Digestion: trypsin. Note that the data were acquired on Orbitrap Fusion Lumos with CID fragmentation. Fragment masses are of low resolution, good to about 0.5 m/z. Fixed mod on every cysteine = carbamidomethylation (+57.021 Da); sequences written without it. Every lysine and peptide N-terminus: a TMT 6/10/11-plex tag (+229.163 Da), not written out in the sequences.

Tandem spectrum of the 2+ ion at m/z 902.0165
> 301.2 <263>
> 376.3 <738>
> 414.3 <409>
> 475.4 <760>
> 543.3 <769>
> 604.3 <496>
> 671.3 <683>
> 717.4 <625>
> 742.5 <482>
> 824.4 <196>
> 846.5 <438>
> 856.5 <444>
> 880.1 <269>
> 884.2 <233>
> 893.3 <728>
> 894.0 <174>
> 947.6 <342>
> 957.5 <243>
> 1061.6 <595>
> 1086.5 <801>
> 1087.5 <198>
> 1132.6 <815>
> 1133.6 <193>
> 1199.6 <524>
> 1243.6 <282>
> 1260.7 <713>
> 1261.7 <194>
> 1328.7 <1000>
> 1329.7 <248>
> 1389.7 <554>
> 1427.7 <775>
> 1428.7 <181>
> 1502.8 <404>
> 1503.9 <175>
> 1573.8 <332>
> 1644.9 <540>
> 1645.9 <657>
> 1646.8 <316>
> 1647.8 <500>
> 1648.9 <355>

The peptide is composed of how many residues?
Peptide length = 12 residues.

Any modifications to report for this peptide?
Modifications to report: none.

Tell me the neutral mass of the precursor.
Multiplying (m/z − 1.00728) by 2 gives a neutral mass of 1802.018 Da.

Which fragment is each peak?
376.3 y1
475.4 y2
604.3 y3
717.4 y4
846.5 y5
947.6 y6
1061.6 y7
1132.6 y8
1260.7 y9
1389.7 y10
1502.8 y11
301.2 b1
414.3 b2
543.3 b3
671.3 b4
742.5 b5
856.5 b6
957.5 b7
1086.5 b8
1199.6 b9
1328.7 b10
1427.7 b11
1243.6 y9-NH3
893.3 precursor-H2O²⁺
894.0 precursor-NH3²⁺
1087.5 b8 13C
1133.6 y8 13C
1261.7 y9 13C
1329.7 b10 13C
1428.7 b11 13C
1503.9 y11 13C

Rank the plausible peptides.
1) ALEQANTELEVK (99%)

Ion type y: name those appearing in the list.
y1, y2, y3, y4, y5, y6, y7, y8, y9, y10 and y11.

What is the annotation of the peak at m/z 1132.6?
Ion: y8. m/z: 1132.6. Corresponds to the last 8 residues (ANTELEVK), charge 1+.

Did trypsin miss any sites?
None were missed.